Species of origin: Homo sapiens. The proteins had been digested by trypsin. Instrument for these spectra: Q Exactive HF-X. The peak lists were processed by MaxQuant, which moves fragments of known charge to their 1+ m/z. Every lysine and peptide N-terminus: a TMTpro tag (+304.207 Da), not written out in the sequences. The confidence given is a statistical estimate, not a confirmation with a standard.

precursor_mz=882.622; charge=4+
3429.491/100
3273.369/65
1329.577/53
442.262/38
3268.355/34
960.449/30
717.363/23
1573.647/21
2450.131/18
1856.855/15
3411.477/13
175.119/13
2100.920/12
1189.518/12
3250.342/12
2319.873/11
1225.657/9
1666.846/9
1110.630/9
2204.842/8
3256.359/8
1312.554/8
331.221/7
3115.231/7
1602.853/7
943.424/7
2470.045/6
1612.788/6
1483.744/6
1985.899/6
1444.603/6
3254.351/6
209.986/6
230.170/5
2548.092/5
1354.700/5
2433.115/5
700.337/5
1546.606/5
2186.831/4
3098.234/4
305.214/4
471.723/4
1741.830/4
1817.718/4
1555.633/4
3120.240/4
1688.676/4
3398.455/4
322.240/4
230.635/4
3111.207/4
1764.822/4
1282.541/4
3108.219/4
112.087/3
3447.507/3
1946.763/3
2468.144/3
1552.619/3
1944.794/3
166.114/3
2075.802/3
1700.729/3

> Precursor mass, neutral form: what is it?
Subtract 1.00728 from the m/z and multiply the result by 4: 3526.459 Da.

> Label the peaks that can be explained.
112.087 = Imm-R-17, 166.114 = y2(2+), 175.119 = y1, 230.635 = y3(2+), 305.214 = tag ion, 331.221 = y2, 471.723 = y7-18(2+), 700.337 = y5-17, 717.363 = y5, 943.424 = y7-17, 960.449 = y7, 1110.630 = b4, 1189.518 = y10, 1225.657 = b5, 1329.577 = y12-98, 1354.700 = b6, 1444.603 = y13-98, 1483.744 = b7, 1573.647 = y14-98, 1612.788 = b8, 1688.676 = y15-98, 1741.830 = b9, 1817.718 = y16-98, 1856.855 = b10, 1946.763 = y17-98, 1985.899 = b11, 2075.802 = y18-98, 2100.920 = b12, 2204.842 = y19-98, 2319.873 = y20-98, 2470.045 = b17-98

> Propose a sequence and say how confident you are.
EKEDDEEEEDEDAS[Phospho]GGDQDQEERR (confidence 99%)

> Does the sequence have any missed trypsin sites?
2 missed: after K2 and R23.

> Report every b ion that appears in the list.
b4, b5, b6, b7, b8, b9, b10, b11 and b12.

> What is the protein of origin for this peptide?
Double-strand-break repair protein rad21 homolog (RAD21, O60216), residues 532 to 555.